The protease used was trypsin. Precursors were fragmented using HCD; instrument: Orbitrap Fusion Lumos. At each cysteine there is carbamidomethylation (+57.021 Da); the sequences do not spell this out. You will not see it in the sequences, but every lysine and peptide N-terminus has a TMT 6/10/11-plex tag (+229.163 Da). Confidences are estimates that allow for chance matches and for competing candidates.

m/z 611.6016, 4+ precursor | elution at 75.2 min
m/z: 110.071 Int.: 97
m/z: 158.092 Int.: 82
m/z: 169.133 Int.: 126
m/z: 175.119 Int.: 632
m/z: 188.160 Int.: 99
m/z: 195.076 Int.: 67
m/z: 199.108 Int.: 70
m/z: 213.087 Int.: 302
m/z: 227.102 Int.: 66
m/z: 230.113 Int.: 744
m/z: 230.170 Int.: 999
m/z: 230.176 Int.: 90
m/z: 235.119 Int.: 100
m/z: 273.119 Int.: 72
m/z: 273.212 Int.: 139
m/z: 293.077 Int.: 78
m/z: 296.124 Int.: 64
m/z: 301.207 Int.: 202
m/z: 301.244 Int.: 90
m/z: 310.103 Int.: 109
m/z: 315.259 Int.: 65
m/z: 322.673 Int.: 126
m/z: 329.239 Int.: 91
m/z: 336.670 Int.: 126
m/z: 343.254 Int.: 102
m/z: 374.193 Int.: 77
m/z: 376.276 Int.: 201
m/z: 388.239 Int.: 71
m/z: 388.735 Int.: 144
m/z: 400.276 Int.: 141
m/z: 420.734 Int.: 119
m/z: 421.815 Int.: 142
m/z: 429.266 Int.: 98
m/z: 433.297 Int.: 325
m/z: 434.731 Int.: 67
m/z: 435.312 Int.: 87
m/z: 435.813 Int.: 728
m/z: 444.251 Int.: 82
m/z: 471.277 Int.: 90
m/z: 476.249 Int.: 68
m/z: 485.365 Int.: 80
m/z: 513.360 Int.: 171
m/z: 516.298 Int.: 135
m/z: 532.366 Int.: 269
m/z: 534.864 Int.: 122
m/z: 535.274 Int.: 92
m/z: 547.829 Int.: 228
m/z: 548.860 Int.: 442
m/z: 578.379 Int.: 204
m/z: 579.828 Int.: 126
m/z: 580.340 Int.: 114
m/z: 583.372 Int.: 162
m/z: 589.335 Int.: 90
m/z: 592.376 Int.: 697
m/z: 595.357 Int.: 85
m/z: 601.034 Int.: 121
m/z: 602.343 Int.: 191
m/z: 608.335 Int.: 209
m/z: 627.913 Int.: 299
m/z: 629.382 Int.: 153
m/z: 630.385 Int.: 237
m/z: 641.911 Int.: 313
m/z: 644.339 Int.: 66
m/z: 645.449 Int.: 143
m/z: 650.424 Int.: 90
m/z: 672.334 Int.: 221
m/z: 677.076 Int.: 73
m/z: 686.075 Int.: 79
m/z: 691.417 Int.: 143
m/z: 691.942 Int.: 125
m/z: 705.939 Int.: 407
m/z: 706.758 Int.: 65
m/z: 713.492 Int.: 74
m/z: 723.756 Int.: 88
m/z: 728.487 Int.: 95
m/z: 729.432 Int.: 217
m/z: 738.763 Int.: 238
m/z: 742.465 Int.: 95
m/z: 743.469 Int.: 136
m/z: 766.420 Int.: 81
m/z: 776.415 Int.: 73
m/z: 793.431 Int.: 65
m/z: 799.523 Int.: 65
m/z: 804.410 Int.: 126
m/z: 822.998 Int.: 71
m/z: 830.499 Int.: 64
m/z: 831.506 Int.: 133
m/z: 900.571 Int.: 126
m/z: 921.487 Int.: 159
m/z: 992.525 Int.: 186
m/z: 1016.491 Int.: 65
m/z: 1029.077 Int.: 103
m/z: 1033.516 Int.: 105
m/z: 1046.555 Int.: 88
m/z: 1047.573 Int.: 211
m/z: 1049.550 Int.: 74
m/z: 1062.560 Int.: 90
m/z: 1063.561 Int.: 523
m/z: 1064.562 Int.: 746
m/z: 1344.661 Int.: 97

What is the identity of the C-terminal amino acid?
N (asparagine).

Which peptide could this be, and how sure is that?
1) LGIKPESVQPHRPTTNPN (high)

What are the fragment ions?
- tag ion, 230.170
- y(2)+, 230.113
- b(4)++, 435.813
- b(7)++, 592.376
- b(6)++, 548.860
- b(9)++, 705.939
- b(8)++, 641.911
- y(2)-NH3+, 213.087
- b(16)+++, 738.763
- b(3)+, 513.360
- b(7)-H2O++, 583.372
- b(2)+, 400.276
- b(12)+++, 601.034
- y(9)+, 1033.516
- b(1)+, 343.254
- immonium H, 110.071
- a(3)+, 485.365
- b(11)++, 822.998
- y(9)-NH3+, 1016.491
- a(1)+, 315.259

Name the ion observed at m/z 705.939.
m/z 705.939, ion b(9)++, the first 9 residues (LGIKPESVQ), charge 2+.

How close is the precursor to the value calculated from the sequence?
Calc. m/z 611.6010, error +1.0 ppm.